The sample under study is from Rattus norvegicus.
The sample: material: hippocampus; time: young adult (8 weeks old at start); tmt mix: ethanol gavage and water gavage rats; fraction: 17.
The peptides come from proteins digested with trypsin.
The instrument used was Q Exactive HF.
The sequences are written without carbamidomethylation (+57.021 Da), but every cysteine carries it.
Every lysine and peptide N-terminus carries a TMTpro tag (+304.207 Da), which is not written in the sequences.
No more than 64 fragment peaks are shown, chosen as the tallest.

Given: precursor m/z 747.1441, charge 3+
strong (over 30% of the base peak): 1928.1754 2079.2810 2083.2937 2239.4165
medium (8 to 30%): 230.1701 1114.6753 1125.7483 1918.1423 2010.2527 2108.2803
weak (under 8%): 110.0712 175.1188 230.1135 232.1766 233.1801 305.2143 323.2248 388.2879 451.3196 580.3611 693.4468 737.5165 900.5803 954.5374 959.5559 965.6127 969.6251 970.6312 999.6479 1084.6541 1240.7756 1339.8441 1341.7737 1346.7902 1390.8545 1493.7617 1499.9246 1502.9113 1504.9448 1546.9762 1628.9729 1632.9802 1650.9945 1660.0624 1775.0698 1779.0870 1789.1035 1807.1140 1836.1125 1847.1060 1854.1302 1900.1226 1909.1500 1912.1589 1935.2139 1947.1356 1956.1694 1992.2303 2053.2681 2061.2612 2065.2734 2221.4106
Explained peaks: 451.32 is y1 +K, 580.36 is y2 +E, 693.45 is y3 +L, 1125.75 is y4 +K, 1240.78 is y5 +D, 1339.84 is y6 +V, 1502.91 is y7 +Y, 737.52 is b1 +K, 900.58 is b2 +Y, 999.65 is b3 +V, 1114.68 is b4 +D, 1546.98 is b5 +K, 1660.06 is b6 +L, 1789.10 is b7 +E, 2239.42 is p, 305.21 is tag ion
Putative IDs:
* KYVDKLEK	90%
PTMs: only the fixed ones | Formula: C79[13C]28H179N15[15N]8O26 | Monoisotopic mass: 2238.4094 Da | Bond coverage: 7 of 7 | Protein match: Ubiquitin carboxyl-terminal hydrolase (Usp5, A6ILL7) | Position in protein: 353-360 | Organism: Rattus norvegicus | Measured neutral mass: 2238.410 Da | Order not shown by the fragments: none